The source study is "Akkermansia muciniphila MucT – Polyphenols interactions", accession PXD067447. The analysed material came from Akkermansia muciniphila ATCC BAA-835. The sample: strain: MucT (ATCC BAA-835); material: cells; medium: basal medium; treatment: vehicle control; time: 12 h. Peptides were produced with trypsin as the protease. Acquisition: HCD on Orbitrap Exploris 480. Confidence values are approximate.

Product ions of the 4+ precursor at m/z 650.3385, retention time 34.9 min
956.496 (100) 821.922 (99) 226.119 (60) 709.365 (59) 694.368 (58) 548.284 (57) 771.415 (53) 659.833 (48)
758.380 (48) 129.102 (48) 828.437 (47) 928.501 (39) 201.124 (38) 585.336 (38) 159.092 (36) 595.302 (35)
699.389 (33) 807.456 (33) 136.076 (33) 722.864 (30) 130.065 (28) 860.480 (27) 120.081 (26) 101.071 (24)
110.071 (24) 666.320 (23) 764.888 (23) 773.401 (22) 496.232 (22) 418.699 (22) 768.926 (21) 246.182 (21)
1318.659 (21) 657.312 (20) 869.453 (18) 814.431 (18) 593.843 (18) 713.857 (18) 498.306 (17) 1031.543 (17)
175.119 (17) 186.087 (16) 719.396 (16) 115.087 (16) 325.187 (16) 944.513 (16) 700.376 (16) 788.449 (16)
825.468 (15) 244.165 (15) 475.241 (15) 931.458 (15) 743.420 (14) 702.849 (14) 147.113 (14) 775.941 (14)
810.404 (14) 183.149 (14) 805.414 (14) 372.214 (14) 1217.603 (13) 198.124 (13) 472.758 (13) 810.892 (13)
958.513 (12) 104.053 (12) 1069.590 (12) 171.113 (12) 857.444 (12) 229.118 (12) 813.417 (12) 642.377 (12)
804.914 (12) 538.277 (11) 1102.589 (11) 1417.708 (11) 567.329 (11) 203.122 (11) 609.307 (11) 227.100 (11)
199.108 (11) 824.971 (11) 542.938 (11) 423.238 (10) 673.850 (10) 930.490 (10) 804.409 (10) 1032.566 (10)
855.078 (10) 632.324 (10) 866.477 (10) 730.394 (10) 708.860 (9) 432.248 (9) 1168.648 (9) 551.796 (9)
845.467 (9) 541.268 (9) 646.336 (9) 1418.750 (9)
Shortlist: {"LREVSWGQPQVTDASHLVVFCAR": 0.99}
Modified residues: none
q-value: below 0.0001
Interpreted peaks:
175.119	y1
496.232	y4
595.302	y5
694.368	y6
807.456	y7
944.513	y8
472.758	y8 2+
1031.543	y9
1102.589	y10
551.796	y10 2+
1217.603	y11
609.307	y11 2+
1318.659	y12
659.833	y12 2+
1417.708	y13
709.365	y13 2+
773.401	y14 2+
821.922	y15 2+
548.284	y15 3+
498.306	b4
585.336	b5
771.415	b6
828.437	b7
956.496	b8
764.888	y14-NH3 2+
813.417	y15-NH3 2+
567.329	b5-H2O
632.324	b11-NH3 2+
743.420	a6
928.501	a8
186.087	int(GQ)
198.124	int(QP-CO)
201.124	int(VT)
226.119	int(QP)
229.118	int(EV)
325.187	int(PQV)
101.071	immonium Q
110.071	immonium H
120.081	immonium F
159.092	immonium W